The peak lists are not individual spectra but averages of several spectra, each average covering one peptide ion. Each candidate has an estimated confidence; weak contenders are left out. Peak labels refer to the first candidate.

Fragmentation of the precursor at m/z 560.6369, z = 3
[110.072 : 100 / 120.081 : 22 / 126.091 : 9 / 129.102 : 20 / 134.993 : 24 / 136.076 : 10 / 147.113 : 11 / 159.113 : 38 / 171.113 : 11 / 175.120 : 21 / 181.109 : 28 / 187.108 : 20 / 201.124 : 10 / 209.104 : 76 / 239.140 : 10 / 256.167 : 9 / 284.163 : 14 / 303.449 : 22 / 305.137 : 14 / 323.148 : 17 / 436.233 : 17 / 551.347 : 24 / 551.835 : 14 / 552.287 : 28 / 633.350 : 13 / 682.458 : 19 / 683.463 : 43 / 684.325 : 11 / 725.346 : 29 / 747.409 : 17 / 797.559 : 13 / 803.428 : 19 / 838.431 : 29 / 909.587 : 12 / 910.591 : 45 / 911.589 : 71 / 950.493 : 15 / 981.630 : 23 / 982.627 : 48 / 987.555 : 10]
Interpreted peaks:
147.113  y1
633.350  y12++
747.409  y14++
187.108  b2
129.102  y1-H2O
159.113  a2
136.076  Y immonium
Matches:
* SVVESALTEGAIGYRK: 60%

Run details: The biological source of the sample is Escherichia coli. These are HCD spectra.